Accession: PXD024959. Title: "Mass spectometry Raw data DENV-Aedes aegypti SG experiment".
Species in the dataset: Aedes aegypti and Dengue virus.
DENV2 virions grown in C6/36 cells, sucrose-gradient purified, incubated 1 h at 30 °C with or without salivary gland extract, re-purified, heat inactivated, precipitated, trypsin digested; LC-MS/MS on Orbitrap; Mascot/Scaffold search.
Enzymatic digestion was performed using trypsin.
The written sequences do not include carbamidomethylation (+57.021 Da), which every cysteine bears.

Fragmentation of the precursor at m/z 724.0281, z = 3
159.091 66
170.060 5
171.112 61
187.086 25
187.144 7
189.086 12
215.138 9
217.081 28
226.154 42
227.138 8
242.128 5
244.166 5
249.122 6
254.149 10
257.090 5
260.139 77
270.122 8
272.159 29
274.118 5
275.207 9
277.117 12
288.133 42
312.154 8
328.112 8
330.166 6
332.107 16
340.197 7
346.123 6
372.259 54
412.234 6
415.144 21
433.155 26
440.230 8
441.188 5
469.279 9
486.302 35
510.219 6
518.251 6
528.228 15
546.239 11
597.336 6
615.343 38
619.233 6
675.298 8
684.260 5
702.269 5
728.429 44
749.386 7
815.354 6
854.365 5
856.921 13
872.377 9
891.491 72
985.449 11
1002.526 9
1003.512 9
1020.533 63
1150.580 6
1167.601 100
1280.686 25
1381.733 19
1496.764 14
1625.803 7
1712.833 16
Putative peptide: GITWSEDTLFEYLENPKK (prob. 0.99)
Modified residues: none
Theoretical neutral mass: 2169.0630 Da
Matched intensity: 86%
Species: Aedes aegypti
Neutral mass: 2169.062 Da
Order taken from the database: G1-I2
Labelled peaks: 159.09 Imm-W | 171.11 b2 | 187.14 int. IT-28 | 189.09 int. SE-28 | 215.14 int. IT | 217.08 int. SE | 226.15 int. PK | 244.17 a3 | 249.12 int. FE-28 | 254.15 b3-18 | 260.14 int. TW-28 | 270.12 int. TW-18 | 272.16 b3 | 274.12 int. WS | 275.21 y2 | 277.12 int. FE | 288.13 int. TW | 312.15 int. DTL-18 | 328.11 int. EDT-18 | 330.17 int. DTL | 332.11 int. SED | 340.20 int. NPK | 346.12 int. EDT | 372.26 y3 | 433.16 int. SEDT | 440.23 b4-18 | 469.28 y4-17 | 486.30 y4 | 597.34 y5-18 | 615.34 y5 | 728.43 y6 | 856.92 y14^2 | 872.38 b8-18 | 891.49 y7 | 1002.53 y8-18 | 1003.51 y8-17 | 1020.53 y8 | 1150.58 y9-17 | 1167.60 y9 | 1280.69 y10 | 1381.73 y11 | 1496.76 y12 | 1625.80 y13 | 1712.83 y14